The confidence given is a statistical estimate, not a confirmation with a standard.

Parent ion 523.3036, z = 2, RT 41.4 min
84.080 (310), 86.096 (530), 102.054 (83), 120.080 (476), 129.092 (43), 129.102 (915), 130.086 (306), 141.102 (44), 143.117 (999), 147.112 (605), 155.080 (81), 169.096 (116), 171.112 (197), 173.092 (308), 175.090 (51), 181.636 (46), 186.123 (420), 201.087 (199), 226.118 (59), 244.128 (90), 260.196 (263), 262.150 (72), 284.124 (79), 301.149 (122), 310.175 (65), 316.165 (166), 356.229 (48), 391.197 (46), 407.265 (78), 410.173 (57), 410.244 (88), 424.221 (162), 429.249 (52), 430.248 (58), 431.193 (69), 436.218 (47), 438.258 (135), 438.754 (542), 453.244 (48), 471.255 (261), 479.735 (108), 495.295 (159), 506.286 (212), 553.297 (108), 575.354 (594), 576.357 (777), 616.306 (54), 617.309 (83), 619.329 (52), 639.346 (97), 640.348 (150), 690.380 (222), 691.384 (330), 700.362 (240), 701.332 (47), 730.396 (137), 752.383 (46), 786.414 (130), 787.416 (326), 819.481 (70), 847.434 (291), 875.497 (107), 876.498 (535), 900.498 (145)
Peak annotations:
143.117,a2
129.102,y1-H2O
147.112,y1
575.354,y5
86.096,immonium L/I
120.080,immonium F
84.080,immonium K-NH3
130.086,y1-NH3
260.196,y2
471.255,b5
690.380,y6
171.112,b2
316.165,int. PAF
786.414,b8
301.149,int. GKD
875.497,y8
639.346,b7
284.124,int. DPA
407.265,y3
431.193,int. DPAF
429.249,y8-H2O 2+
356.229,b4
453.244,b5-H2O
First choice: GLGKDPAFLK
Confidence in the match: 0.99
Formula: C49H80N12O13 | Calculated monoisotopic mass: 1044.5968 Da | Error: -3.9 ppm | Matched intensity: 50% | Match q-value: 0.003 | Precursor neutral mass: 1044.593 Da | Stretches of unproven order: G1-L2, G3-K4, P6-A7

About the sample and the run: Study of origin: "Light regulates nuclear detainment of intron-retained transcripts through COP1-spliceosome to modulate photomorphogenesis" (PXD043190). The sample derives from Arabidopsis thaliana. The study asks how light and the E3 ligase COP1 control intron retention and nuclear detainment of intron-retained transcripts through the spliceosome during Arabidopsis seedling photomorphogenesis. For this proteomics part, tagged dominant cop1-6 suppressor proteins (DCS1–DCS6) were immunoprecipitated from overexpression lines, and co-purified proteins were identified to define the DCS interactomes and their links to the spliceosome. Experimental condition: genotype: DCS1 overexpression (YFP tag); treatment: immunoprecipitation bait DCS1 (YFP tag). Digestion enzyme: trypsin. Instrument: Orbitrap Fusion, HCD.